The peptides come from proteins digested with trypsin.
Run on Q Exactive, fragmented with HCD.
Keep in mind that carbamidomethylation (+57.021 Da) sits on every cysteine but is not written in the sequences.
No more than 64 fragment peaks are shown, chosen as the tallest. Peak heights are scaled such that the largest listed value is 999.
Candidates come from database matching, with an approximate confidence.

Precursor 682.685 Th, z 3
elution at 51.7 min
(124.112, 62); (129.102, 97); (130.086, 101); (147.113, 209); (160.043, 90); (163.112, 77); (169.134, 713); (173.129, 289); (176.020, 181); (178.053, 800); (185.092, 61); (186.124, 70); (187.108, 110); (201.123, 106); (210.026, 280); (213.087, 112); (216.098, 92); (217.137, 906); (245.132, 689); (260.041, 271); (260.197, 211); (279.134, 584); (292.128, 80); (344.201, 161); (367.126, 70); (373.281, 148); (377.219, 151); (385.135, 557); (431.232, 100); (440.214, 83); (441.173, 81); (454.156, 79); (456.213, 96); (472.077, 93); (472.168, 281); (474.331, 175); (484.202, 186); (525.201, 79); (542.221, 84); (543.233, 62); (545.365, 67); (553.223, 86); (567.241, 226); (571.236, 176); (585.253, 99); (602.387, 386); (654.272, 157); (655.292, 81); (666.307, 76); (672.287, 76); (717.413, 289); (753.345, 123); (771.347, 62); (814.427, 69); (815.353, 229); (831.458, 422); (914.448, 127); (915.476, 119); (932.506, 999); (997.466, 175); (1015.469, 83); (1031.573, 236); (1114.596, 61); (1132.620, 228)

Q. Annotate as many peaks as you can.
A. y1 147.113 | y2 260.197 | y3 373.281 | y4 474.331 | y5 545.365 | y6 602.387 | y7 717.413 | y8 831.458 | y9 932.506 | y10 1031.573 | y11 1132.620 | b2 245.132 | b3 344.201 | b4 431.232 | b8 815.353 | b10 1015.469 | y1-H2O 129.102 | y1-NH3 130.086 | y8-NH3 814.427 | y9-NH3 915.476 | b10-H2O 997.466 | a2 217.137 | int. VT-CO 173.129 | int. SP 185.092 | int. VS 187.108 | int. VT 201.123 | int. PD 213.087 | int. TN 216.098 | int. PDGD 385.135 | int. PDGDV 484.202 | int. PDGDVT 585.253

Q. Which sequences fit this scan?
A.
#1 LMVSPDGDVTVTNDGATILK [secure]

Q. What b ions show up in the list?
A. b2, b3, b4, b8 and b10.

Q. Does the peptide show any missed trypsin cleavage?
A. It has none.

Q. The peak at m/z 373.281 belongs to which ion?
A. It is y3 at m/z 373.281: the last 3 residues (ILK), charge 1+.

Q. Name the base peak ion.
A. The peak at m/z 932.506 is y9: the last 9 residues (TNDGATILK), charge 1+.